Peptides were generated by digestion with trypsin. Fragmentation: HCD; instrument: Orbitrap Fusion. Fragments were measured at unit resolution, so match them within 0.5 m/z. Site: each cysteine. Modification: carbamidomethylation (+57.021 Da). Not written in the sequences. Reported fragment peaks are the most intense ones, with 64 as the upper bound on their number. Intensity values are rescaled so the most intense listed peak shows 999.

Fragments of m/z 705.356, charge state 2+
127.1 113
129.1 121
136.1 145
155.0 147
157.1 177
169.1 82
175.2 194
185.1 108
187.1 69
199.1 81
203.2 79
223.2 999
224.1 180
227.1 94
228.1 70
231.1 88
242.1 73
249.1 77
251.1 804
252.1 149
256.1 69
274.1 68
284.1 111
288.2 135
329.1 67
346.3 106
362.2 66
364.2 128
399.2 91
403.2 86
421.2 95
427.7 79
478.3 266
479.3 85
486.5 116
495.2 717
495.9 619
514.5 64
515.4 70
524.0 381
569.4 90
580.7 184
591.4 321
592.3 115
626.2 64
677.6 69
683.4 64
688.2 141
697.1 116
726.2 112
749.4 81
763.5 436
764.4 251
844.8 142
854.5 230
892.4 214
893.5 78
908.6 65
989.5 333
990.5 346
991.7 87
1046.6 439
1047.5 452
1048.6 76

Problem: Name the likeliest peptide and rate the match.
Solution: SYLGPEGDIGFVR, near certain, 99%

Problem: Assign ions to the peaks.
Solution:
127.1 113 unknown
129.1 121 unknown
136.1 145 imm. Y
155.0 147 unknown
157.1 177 y1-H2O
169.1 82 unknown
175.2 194 y1
185.1 108 unknown
187.1 69 unknown
199.1 81 unknown
203.2 79 unknown
223.2 999 a2
224.1 180 unknown
227.1 94 unknown
228.1 70 unknown
231.1 88 unknown
242.1 73 unknown
249.1 77 unknown
251.1 804 b2
252.1 149 unknown
256.1 69 unknown
274.1 68 y2
284.1 111 unknown
288.2 135 unknown
329.1 67 unknown
346.3 106 b3-H2O
362.2 66 unknown
364.2 128 b3
399.2 91 unknown
403.2 86 b4-H2O
421.2 95 b4 or y3
427.7 79 unknown
478.3 266 y4
479.3 85 y4 iso1
486.5 116 unknown
495.2 717 y9^2+
495.9 619 unknown
514.5 64 unknown
515.4 70 unknown
524.0 381 y10^2+
569.4 90 unknown
580.7 184 unknown
591.4 321 y5
592.3 115 y5 iso1
626.2 64 unknown
677.6 69 unknown
683.4 64 unknown
688.2 141 unknown
697.1 116 unknown
726.2 112 unknown
749.4 81 unknown
763.5 436 y7
764.4 251 y7 iso1
844.8 142 unknown
854.5 230 unknown
892.4 214 y8
893.5 78 y8 iso1
908.6 65 unknown
989.5 333 y9 or b10
990.5 346 unknown
991.7 87 unknown
1046.6 439 y10
1047.5 452 unknown
1048.6 76 unknown

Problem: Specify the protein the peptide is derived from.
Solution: Aspartate/tyrosine/aromatic aminotransferase (HKX05_06780, A0A7Y7QUG7, Sphingomonas sanguinis), residues 65 to 77 (not unique: other genes encoding it, 4).

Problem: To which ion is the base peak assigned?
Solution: The ion at m/z 223.2 is a2, corresponding to the first 2 residues (SY), charge 1+, minus CO.

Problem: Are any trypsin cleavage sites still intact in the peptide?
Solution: No.

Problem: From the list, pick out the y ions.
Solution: y1, y2, y4, y5, y7, y8, y9 and y10.